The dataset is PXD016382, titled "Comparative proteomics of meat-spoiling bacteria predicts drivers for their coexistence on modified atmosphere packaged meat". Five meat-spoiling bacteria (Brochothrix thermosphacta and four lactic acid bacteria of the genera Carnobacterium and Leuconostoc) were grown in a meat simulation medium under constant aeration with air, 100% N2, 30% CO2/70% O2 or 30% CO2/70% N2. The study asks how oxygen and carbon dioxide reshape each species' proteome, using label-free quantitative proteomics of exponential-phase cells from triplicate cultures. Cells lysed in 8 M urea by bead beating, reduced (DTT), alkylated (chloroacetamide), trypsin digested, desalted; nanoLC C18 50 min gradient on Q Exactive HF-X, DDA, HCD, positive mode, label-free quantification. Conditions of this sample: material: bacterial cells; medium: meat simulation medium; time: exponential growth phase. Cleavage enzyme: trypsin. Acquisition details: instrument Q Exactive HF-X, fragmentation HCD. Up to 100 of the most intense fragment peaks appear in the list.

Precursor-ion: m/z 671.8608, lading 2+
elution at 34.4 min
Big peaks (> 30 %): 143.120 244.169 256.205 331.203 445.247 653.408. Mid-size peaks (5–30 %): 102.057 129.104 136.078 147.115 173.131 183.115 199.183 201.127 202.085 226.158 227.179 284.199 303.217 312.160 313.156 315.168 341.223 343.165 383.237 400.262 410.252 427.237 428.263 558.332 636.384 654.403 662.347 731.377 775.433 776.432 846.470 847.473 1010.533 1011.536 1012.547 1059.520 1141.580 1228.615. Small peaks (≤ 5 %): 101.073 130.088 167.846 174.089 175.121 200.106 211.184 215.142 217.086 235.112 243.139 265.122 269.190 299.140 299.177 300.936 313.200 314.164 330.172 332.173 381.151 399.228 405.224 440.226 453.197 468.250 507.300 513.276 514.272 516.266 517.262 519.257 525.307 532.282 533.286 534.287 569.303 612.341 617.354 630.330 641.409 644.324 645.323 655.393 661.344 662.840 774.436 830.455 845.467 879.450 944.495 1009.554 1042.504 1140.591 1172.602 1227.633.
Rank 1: (cam)-IIDNVGGEQNVK
How sure: moderate, 75%
Peaks accounted for: y1 +K (147.115), y7 (731.377), y8 +V (830.455), y9 +N (944.495), y10 +D (1059.520), y11 +I (1172.602), b2 +(cam)-II (284.199), b3 +D (399.228), b4 +N (513.276), b5 +V (612.341), y1-H2O (129.104), y1-NH3 (130.088), y10-NH3 (1042.504), a1 (143.120), a2 (256.205), immonium Q (101.073), immonium E (102.057)